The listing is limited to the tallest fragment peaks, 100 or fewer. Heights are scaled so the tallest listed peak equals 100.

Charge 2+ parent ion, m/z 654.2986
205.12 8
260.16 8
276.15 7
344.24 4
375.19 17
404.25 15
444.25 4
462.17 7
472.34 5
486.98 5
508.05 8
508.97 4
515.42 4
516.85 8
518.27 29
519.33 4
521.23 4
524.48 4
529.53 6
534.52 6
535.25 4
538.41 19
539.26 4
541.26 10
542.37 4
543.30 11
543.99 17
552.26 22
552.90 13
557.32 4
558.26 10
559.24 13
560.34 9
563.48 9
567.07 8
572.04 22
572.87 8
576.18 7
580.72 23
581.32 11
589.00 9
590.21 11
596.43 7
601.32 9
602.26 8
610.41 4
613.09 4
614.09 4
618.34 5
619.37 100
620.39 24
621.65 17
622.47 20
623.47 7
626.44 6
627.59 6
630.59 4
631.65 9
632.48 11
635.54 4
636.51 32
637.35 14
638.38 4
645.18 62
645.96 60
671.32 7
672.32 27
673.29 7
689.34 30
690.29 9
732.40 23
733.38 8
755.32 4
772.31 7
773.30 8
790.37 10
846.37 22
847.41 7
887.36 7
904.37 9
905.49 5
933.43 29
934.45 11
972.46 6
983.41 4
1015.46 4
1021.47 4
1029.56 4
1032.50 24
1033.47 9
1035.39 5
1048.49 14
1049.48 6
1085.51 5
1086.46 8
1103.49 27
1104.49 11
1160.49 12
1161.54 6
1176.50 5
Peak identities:
205.12 → y2
276.15 → y3
404.25 → y4
518.27 → y5
619.37 → y6
732.40 → y7
846.37 → y8
933.43 → y9
1048.49 → y10
1176.50 → y12
589.00 → y12++
260.16 → b3
375.19 → b4
462.17 → b5
576.18 → b6
689.34 → b7
790.37 → b8
904.37 → b9
1032.50 → b10
1103.49 → b11
1160.49 → b12
601.32 → y6-H2O
444.25 → b5-H2O
558.26 → b6-H2O
559.24 → b6-NH3
671.32 → b7-H2O
672.32 → b7-NH3
772.31 → b8-H2O
773.30 → b8-NH3
887.36 → b9-NH3
1015.46 → b10-NH3
1085.51 → b11-H2O
1086.46 → b11-NH3
645.18 → precursor-H2O++
519.33 → y5 M+1
620.39 → y6 M+1
673.29 → b7-NH3 M+1
690.29 → b7 M+1
733.38 → y7 M+1
847.41 → y8 M+1
905.49 → b9 M+1
934.45 → y9 M+1
1033.47 → b10 M+1
1049.48 → y10 M+1
1104.49 → b11 M+1
1161.54 → b12 M+1
Leading candidate: MGADSNITNKAGE (confidence 0.99)
Modified residues: none; Elemental formula: C51H86N16O22S; Calculated monoisotopic mass: 1306.5823 Da; Error: +0.2 ppm; Cleavages seen: 11 of 12; Measured neutral mass: 1306.583 Da

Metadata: Experimental condition: run type: standard; material: synthetic tryptic peptide pool. Instrument: Orbitrap Fusion ETD (fragmentation by CID). Fragment tolerance: 0.5 m/z. Material: synthetic peptides.